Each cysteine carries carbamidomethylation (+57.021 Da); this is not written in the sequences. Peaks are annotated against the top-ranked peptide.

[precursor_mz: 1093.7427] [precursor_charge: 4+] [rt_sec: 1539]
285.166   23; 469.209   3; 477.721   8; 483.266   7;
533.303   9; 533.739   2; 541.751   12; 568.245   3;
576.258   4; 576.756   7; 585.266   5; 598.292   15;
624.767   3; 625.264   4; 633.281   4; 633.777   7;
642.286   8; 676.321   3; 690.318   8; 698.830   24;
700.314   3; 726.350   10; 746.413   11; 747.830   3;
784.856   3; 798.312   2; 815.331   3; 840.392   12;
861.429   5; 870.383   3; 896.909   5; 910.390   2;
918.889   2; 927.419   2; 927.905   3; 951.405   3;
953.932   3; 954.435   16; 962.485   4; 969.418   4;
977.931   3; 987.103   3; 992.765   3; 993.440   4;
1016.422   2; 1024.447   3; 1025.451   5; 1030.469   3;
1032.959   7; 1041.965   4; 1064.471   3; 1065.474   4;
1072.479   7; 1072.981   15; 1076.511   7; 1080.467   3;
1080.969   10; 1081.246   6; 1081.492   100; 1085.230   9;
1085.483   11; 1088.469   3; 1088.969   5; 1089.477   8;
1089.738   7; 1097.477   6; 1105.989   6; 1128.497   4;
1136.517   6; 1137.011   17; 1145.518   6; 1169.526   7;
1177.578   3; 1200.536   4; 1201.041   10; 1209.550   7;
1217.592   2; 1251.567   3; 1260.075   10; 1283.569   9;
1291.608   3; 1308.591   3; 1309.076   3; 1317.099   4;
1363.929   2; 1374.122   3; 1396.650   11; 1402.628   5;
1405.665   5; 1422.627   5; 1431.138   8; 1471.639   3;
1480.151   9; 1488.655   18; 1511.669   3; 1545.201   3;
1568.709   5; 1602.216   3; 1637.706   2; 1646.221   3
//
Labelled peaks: 285.166 [b2+] | 469.209 [b8-NH3++] | 477.721 [b8++] | 483.266 [b4+] | 533.303 [y5+] | 541.751 [b9++] | 576.258 [b10-H2O++] | 576.756 [b10-NH3++] | 585.266 [b10++] | 598.292 [b5+] | 633.281 [b11-H2O++] | 633.777 [b11-NH3++] | 642.286 [b11++] | 690.318 [b12-NH3++] | 698.830 [b12++] | 726.350 [b6+] | 746.413 [y7+] | 747.830 [b13-NH3++] | 784.856 [b14++] | 840.392 [b7+] | 870.383 [b16++] | 896.909 [y16++] | 918.889 [b17-NH3++] | 953.932 [y17++] | 954.435 [b8+] | 962.485 [y9+] | 969.418 [b18-NH3++] | 977.931 [b18++] | 992.765 [y28+++] | 1024.447 [y19-NH3++] | 1030.469 [y29+++] | 1032.959 [y19++] | 1041.965 [b19++] | 1065.474 [b9-NH3+] | 1072.479 [y20-H2O++] | 1072.981 [y20-NH3++] | 1081.492 [y20++] | 1089.477 [parent-NH3++++] | 1105.989 [b20++] | 1136.517 [y21-H2O++] | 1137.011 [y21-NH3++] | 1145.518 [y21++] | 1169.526 [b10+] | 1177.578 [y11+] | 1200.536 [y22-H2O++] | 1201.041 [y22-NH3++] | 1209.550 [y22++] | 1251.567 [y23-NH3++] | 1260.075 [y23++] | 1283.569 [b11+] | 1291.608 [y12+] | 1308.591 [y24-NH3++] | 1317.099 [y24++] | 1374.122 [y25++] | 1396.650 [b12+] | 1402.628 [b26++] | 1405.665 [y13+] | 1422.627 [y27-NH3++] | 1431.138 [y27++] | 1480.151 [y28-NH3++] | 1488.655 [y28++] | 1511.669 [b13+] | 1545.201 [y29++] | 1568.709 [b14+] | 1602.216 [y30++]
Peptide call: RQPTDQNNQSNLN[+0.9840]GGNNTQQPGTNSHYNNTNTDNVSGLTR
Probability correct: 0.98
Next best: n/a
Mods: deamidation on N13
Formula: C172H271N63O72
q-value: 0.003
Neutral mass: 4370.942 Da

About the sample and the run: The biological source of the sample is Saccharomyces cerevisiae. Sample conditions: material: purified SWI/SNF complex bound to nucleosomes; treatment: BS3 crosslinking; dose: 115 uM BS3; time: 2 h crosslinking. The protease used was trypsin. Spectra were acquired by HCD fragmentation; the instrument was LTQ Orbitrap Elite.